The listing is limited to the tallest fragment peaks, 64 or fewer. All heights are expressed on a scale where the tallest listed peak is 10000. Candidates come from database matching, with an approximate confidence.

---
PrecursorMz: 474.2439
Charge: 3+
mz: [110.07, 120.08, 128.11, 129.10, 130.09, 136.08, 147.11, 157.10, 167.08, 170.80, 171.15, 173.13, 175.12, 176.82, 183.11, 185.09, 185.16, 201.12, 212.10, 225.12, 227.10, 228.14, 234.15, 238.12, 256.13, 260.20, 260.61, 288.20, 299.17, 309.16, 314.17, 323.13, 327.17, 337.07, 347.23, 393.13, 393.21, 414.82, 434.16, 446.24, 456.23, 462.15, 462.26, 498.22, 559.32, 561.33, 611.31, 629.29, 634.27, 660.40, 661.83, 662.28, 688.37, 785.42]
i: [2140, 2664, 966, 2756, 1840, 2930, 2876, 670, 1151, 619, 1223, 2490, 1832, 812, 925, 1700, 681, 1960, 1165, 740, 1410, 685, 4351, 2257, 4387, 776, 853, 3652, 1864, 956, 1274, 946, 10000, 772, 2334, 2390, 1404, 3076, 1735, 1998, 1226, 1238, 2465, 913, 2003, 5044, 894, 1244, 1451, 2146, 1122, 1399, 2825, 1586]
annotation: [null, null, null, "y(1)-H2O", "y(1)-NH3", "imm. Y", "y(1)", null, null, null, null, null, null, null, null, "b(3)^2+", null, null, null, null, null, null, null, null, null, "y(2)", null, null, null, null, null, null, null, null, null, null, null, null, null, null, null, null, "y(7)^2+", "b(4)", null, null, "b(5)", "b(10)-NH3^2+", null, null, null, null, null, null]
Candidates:
  KQ[-17.0265]EELMQQYLK: very weak, 25%
  EEMNKEITWLK: very weak, 10%
More than one sequence is compatible with the scan.
Neutral mass: 1419.710 Da

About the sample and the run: Organism of origin: Homo sapiens. Experimental condition: strain: HEK293T; material: cells; treatment: insulin; dose: 100 nM; time: 30 min; extract: anti-FLAG immunoprecipitation. The protease here was trypsin. Instrument of acquisition: Orbitrap Fusion Lumos. Fragment m/z values are singly charged equivalents where a charge could be assigned, and as recorded otherwise.